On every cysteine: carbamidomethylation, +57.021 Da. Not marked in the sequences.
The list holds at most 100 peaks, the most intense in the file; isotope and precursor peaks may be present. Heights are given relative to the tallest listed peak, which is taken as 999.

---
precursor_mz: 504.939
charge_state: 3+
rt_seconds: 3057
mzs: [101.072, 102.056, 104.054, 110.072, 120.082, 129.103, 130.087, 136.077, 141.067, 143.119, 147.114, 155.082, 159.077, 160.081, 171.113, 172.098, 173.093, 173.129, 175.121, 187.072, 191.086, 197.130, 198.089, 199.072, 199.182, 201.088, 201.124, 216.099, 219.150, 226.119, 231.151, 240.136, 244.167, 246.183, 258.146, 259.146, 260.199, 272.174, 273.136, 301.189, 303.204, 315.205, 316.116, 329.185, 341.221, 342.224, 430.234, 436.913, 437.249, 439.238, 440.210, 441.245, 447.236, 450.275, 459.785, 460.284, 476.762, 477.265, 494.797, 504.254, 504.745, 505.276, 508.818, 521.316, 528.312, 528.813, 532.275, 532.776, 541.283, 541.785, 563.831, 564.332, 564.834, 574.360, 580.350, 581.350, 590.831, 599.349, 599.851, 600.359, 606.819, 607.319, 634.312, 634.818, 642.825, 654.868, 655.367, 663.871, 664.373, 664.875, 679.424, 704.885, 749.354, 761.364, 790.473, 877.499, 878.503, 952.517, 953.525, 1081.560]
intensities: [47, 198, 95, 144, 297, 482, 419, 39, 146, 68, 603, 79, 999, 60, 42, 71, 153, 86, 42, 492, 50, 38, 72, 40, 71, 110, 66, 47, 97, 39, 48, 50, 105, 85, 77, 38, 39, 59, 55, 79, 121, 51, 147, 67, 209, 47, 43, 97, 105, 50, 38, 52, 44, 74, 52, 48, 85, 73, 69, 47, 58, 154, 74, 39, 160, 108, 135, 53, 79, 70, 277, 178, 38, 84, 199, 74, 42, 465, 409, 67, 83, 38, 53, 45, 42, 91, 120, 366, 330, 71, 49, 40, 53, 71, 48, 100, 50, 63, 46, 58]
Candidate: DAEAAHRAGLAFGVK
Certainty: confident
Lower-ranked matches: none close
Monoisotopic mass: 1511.7845 Da; Bond coverage: 11 of 14; Protein match: Hydroxyproline dehydrogenase (PRODH2, Q9UF12); Location: 287-301
Assigned peaks:
- a2, 159.08
- y1, 147.11
- b2, 187.07
- y1-18, 129.10
- y12^2, 599.35
- y1-17, 130.09
- y12^2 13C, 599.85
- y13^2, 663.87
- y13^2 13C, 664.37
- imm. F, 120.08
- y11^2, 563.83
- imm. E, 102.06
- y11^2 13C, 564.33
- y10^2, 528.31
- int(AE-28), 173.09
- b3, 316.12
- imm. H, 110.07
- b11^2, 532.28
- y3, 303.20
- y13-18^2 13C, 655.37
- int(AE), 201.09
- y10^2 13C, 528.81
- y13-18^2, 654.87
- y2, 246.18
- y4, 450.28
- y13^2 13C2, 664.88
- int(GL-28), 143.12
- a2 13C, 160.08
- b11^2 13C, 532.78
- b13^2, 634.31
- y9^2, 459.79
- y9^2 13C, 460.28
- b13^2 13C, 634.82
- y12-17^2, 590.83
- int(GL), 171.11
- y5, 521.32
- b9^2, 440.21
- y11^2 13C2, 564.83

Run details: The material is from Homo sapiens. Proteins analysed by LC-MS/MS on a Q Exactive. Sample conditions: method: Q Exactive, LC-MS/MS. Protein digestion was performed with trypsin. Fragmentation type: HCD.